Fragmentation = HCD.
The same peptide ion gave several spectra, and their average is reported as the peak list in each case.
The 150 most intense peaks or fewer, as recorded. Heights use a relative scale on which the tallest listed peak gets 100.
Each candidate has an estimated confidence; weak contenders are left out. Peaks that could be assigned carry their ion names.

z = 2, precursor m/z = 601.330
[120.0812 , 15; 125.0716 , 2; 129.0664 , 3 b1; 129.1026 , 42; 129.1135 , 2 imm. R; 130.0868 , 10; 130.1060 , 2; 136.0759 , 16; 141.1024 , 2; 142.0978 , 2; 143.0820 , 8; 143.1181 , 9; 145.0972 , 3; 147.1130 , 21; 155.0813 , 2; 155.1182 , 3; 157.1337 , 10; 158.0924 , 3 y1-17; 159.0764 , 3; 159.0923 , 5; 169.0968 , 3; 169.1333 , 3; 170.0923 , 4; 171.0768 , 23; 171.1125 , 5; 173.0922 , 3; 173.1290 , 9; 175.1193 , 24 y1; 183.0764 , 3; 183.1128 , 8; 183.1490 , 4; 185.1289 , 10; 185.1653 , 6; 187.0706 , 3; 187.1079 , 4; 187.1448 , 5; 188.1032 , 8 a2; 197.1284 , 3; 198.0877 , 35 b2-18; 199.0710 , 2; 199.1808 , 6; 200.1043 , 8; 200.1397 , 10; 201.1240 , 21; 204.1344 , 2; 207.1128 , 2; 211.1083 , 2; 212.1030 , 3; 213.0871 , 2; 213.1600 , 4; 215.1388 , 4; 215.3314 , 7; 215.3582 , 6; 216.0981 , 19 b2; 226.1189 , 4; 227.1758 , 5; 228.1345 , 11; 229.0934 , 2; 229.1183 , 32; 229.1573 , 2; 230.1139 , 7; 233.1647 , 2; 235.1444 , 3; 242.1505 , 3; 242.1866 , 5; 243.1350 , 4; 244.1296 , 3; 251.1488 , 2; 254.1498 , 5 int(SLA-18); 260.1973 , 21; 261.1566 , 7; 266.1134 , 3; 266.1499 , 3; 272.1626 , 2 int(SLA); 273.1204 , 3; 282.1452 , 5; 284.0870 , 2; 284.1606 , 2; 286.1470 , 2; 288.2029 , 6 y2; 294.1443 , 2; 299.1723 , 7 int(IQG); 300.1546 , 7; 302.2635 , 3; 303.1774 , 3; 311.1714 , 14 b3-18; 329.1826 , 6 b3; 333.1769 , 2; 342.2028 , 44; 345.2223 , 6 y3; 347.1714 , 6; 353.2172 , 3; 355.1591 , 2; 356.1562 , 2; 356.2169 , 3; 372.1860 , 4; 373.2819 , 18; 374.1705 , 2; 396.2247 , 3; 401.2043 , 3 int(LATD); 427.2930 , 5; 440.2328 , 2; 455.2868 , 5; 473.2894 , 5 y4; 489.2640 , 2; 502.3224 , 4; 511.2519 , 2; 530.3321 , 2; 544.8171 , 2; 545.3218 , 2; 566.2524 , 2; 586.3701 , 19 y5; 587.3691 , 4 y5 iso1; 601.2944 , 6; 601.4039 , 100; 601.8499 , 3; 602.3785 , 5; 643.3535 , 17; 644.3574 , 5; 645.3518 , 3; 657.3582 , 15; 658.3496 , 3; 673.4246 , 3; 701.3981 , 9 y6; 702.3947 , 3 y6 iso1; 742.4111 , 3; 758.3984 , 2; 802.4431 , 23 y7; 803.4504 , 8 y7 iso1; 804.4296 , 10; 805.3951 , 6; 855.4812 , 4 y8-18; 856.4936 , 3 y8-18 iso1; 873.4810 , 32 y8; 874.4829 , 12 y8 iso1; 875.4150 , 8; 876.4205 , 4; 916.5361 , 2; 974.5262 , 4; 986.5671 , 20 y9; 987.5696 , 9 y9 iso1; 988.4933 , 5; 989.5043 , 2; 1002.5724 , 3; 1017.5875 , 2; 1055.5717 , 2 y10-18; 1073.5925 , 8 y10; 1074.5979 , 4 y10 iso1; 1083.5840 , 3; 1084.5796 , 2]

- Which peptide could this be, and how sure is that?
  (cam)-ASLATDIQGLR (confident, 99%)

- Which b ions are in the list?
  b1, b2 and b3.

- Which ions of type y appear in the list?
  y1, y2, y3, y4, y5, y6, y7, y8, y9 and y10.

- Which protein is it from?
  Flagellar hook-associated protein 3 (flgL, P29744), residues 108 to 118.